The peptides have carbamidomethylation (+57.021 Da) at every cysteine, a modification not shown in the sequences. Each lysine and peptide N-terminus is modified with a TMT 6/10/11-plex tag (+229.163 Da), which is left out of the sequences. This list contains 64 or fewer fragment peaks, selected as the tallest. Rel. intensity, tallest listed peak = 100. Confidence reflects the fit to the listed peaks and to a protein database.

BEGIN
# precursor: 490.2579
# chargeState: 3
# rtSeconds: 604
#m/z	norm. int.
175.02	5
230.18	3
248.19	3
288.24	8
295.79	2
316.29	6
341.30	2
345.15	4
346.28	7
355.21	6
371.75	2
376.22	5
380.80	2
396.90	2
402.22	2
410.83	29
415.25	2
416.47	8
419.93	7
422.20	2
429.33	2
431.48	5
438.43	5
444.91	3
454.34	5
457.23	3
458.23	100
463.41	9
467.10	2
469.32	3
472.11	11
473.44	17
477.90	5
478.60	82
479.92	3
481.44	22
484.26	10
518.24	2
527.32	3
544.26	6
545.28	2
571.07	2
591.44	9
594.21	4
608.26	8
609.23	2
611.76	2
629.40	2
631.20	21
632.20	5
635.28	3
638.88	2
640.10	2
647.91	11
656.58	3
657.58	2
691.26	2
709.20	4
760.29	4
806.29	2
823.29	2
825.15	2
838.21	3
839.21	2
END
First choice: YSQTESQQIR
Confidence: 99%
Cleavages seen: 7 of 9; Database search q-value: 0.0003; Source protein: Polyamine-transporting ATPase 13A3 (ATP13A3, Q9H7F0); Location: 129-138; Species: Homo sapiens; Residues the ladder does not order: Y1-Q3
Annotation: 175.02 [y1] | 288.24 [y2] | 416.47 [y3] | 544.26 [y4] | 631.20 [y5] | 316.29 [y5^2+] | 760.29 [y6] | 380.80 [y6^2+] | 608.26 [b3] | 709.20 [b4] | 463.41 [b6^2+] | 591.44 [b8^2+] | 647.91 [b9^2+] | 691.26 [b4-18] | 410.83 [b5-18^2+] | 484.26 [precursor-18^3+] | 545.28 [y4 isotope] | 609.23 [b3 isotope] | 632.20 [y5 isotope]

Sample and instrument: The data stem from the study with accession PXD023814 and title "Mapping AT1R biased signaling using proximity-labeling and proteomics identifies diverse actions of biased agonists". This one is from Homo sapiens. Protein cleavage by trypsin. Tandem mass spectra were obtained by CID. Fragment m/z values are accurate only to about 0.5.